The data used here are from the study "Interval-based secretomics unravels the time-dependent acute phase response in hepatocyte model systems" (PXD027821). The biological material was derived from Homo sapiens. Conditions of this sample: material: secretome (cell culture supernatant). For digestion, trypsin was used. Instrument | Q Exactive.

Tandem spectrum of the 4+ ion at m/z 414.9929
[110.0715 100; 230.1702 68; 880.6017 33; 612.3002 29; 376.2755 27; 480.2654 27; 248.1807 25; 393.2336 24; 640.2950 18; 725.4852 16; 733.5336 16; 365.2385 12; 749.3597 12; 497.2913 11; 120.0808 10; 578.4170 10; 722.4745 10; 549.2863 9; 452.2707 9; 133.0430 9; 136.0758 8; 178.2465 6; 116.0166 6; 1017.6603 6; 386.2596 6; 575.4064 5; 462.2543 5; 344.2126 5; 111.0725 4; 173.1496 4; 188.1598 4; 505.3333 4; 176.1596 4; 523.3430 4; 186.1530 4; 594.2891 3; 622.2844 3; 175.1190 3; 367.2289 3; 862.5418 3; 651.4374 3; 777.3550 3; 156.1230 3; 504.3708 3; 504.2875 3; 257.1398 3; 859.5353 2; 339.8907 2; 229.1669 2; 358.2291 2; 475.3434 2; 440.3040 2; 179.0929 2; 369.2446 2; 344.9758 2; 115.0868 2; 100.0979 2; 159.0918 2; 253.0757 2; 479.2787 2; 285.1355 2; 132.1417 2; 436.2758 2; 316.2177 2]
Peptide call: [TMT6plex]-YSC[Carbamidomethyl]HFK[TMT6plex]K[TMT6plex], probability 0.99
Modifications: a TMT 6/10/11-plex tag on the N-terminus, carbamidomethylation on C3, a TMT 6/10/11-plex tag on K6 and a TMT 6/10/11-plex tag on K7 | Calculated monoisotopic mass: 1655.9426 Da | Mass error: -0.1 ppm | Matched intensity: 70% | Bonds covered: 6 of 6 | Taxon: Homo sapiens | Precursor neutral mass: 1655.942 Da
Fragment matches:
[110.0715 100 imm H; 230.1702 68 whole tag; 880.6017 33 y3; 612.3002 29 a3; 376.2755 27 y1; 480.2654 27 b2; 248.1807 25 unassigned; 393.2336 24 b1; 640.2950 18 b3; 725.4852 16 unassigned; 733.5336 16 y2; 365.2385 12 a1; 749.3597 12 a4; 497.2913 11 unassigned; 120.0808 10 imm F; 578.4170 10 unassigned; 722.4745 10 unassigned; 549.2863 9 unassigned; 452.2707 9 a2; 133.0430 9 imm C(cam); 136.0758 8 imm Y; 178.2465 6 unassigned; 116.0166 6 unassigned; 1017.6603 6 y4; 386.2596 6 unassigned; 575.4064 5 unassigned; 462.2543 5 b2-H2O; 344.2126 5 unassigned; 111.0725 4 unassigned; 173.1496 4 unassigned; 188.1598 4 unassigned; 505.3333 4 internal-FK[TMT6plex]; 176.1596 4 unassigned; 523.3430 4 unassigned; 186.1530 4 unassigned; 594.2891 3 unassigned; 622.2844 3 b3-H2O; 175.1190 3 unassigned; 367.2289 3 unassigned; 862.5418 3 unassigned; 651.4374 3 unassigned; 777.3550 3 b4; 156.1230 3 unassigned; 504.3708 3 unassigned; 504.2875 3 unassigned; 257.1398 3 internal-HF-CO; 859.5353 2 unassigned; 339.8907 2 y4(3+); 229.1669 2 unassigned; 358.2291 2 unassigned; 475.3434 2 unassigned; 440.3040 2 unassigned; 179.0929 2 unassigned; 369.2446 2 unassigned; 344.9758 2 unassigned; 115.0868 2 unassigned; 100.0979 2 unassigned; 159.0918 2 unassigned; 253.0757 2 unassigned; 479.2787 2 unassigned; 285.1355 2 internal-HF; 132.1417 2 unassigned; 436.2758 2 unassigned; 316.2177 2 unassigned]